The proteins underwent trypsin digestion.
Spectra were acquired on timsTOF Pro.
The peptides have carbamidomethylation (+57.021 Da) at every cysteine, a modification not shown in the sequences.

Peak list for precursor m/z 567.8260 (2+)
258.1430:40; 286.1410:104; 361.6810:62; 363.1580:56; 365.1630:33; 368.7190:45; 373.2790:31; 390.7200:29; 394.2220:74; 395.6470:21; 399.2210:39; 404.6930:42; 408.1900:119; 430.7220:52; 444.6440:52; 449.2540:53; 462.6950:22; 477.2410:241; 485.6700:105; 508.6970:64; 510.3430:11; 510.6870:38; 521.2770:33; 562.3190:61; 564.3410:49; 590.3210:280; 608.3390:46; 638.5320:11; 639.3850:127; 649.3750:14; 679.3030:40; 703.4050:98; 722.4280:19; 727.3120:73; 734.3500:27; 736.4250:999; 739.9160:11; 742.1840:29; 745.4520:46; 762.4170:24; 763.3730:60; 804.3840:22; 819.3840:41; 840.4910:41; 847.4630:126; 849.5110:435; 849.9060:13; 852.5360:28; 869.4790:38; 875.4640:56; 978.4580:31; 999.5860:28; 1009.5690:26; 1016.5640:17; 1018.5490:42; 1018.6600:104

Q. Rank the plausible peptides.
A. DGIIPEHIIK
How sure: 99%

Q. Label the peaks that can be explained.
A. 258.1430 = a3, 286.1410 = b3, 368.7190 = y6++, 373.2790 = y3, 399.2210 = b4, 477.2410 = int. IPEH, 510.3430 = y4, 639.3850 = y5, 736.4250 = y6, 847.4630 = a8, 849.5110 = y7, 875.4640 = b8

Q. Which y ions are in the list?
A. y3, y4, y5, y6 and y7.

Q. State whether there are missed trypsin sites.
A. It has none.

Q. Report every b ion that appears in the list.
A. b3, b4 and b8.